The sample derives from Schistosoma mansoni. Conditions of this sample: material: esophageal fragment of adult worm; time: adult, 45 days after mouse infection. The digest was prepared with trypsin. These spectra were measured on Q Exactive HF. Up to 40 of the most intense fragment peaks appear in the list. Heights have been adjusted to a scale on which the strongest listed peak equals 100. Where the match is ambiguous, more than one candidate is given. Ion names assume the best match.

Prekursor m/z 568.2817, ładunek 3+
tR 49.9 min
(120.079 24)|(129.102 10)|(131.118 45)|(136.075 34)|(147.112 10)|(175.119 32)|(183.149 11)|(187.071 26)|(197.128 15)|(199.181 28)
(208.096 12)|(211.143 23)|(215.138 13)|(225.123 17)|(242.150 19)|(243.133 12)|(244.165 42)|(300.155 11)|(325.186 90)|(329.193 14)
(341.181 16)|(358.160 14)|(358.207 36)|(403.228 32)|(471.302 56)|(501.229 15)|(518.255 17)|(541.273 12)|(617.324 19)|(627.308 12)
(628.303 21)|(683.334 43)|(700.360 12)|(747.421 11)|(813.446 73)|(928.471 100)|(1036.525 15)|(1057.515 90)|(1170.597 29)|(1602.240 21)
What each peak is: no assignments
Proposed peptide: no peptide assigned